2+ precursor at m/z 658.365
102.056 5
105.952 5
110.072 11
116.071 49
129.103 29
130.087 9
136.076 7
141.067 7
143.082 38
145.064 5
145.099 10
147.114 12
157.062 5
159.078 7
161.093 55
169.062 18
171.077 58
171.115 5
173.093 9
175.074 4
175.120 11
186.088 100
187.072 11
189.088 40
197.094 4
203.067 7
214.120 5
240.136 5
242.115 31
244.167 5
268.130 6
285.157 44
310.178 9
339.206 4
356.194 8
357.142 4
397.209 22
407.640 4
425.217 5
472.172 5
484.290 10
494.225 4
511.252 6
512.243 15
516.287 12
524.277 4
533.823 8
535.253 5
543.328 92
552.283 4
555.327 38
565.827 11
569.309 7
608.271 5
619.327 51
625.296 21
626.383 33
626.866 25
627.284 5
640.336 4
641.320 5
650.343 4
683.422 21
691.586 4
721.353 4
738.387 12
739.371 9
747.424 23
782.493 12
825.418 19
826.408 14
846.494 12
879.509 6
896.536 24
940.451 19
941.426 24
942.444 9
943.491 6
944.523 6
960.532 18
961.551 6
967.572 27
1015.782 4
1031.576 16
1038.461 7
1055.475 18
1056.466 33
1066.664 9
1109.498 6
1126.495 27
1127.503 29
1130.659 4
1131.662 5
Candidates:
  GQVANVKPSLM[Oxidation]R [secure, 99%]
Bond coverage: 7 of 11; Protein: Large ribosomal subunit protein bL9m (MRPL50, P53724); Protein's organism: Saccharomyces cerevisiae; Measured neutral mass: 1314.715 Da; Order taken from the database: G1-Q2, P8-M11
Fragment ions: 186.088: b2, 619.327: y5, 285.157: b3, 555.327: y5-64, 967.572: y9-64, 896.536: y8-64, 747.424: y6, 683.422: y6-64, 169.062: b2-17, 960.532: y8, 1031.576: y9, 516.287: y9(2+), 782.493: y7-64, 846.494: y7, 565.827: y10(2+), 175.120: y1, 484.290: y9-64(2+), 356.194: b4, 533.823: y10-64(2+), 569.309: b6, 268.130: b3-17, 1131.662: y10+i, 1130.659: y10, 552.283: b6-17
Apparently also in the isolation window: STADDSLNNSYK (2+, m/z 657.80): 147.114: y1, 189.088: b2, 310.178: y2, 397.209: y3, 511.252: y4, 625.296: y5, 738.387: y6, 825.418: y7, 1055.475: y9

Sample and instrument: The sample comes from Saccharomyces cerevisiae. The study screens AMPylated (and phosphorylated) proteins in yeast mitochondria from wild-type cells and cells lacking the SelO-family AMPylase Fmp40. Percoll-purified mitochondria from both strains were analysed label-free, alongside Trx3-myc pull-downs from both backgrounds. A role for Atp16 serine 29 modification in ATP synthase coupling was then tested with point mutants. The sample: material: mitochondria; genotype: fmp40 deletion; method: Orbitrap Exploris 480, DDA positive mode. For digestion, trypsin was used. Fragmentation: HCD.